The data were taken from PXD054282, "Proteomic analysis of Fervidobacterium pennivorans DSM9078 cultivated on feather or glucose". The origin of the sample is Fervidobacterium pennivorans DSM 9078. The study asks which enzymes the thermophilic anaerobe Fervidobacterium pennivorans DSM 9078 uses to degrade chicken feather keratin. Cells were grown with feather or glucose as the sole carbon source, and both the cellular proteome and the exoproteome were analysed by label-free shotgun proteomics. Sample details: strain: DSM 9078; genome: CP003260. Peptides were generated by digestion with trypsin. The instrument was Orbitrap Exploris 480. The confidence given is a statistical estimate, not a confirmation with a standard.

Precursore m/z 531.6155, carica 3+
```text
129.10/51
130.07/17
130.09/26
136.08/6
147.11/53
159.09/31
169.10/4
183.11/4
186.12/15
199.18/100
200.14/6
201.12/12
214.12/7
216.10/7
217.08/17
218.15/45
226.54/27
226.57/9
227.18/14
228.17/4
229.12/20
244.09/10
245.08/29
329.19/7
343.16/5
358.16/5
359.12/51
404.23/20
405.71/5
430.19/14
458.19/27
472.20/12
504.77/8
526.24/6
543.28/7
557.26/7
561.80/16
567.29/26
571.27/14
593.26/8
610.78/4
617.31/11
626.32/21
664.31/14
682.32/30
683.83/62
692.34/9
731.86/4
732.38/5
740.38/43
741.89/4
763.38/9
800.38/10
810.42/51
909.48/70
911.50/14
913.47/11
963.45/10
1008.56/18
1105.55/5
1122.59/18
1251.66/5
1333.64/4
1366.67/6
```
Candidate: ILDENVVKDYWAK
Probability: 99%
Next best: none close
Molecular formula: C74H113N17O22 | Monoisotopic mass: 1591.8246 Da | Cleavages seen: 12 of 12 | Protein: ABC-type dipeptide transport system, periplasmic component (Ferpe_1837, H9UEE5) | Residues: 516-528 | Taxon: Fervidobacterium pennivorans | Residues whose order the peaks leave open: none
Identified fragments: y1-18 = 129.10, y1-17 = 130.09, immonium Y = 136.08, y1 = 147.11, immonium W = 159.09, int. NV-28 = 186.12, a2 = 199.18, y2-18 = 200.14, y2-17 = 201.12, int. NV = 214.12, int. EN-28 = 216.10, int. DE-28 = 217.08, y2 = 218.15, b2 = 227.18, int. LD = 229.12, int. EN = 244.09, int. DE = 245.08, int. ENV = 343.16, int. LDE = 358.16, int. DEN = 359.12, y3 = 404.23, y6(2+) = 405.71, int. DENV = 458.19, int. LDEN = 472.20, y8(2+) = 504.77, y9(2+) = 561.80, y4 = 567.29, y10-18(2+) = 617.31, y10(2+) = 626.32, y5-18 = 664.31, y5 = 682.32, y11(2+) = 683.83, y12-17(2+) = 731.86, y12(2+) = 740.38, y6 = 810.42, y7 = 909.48, y8 = 1008.56, y9-17 = 1105.55, y9 = 1122.59, y10 = 1251.66, y11 = 1366.67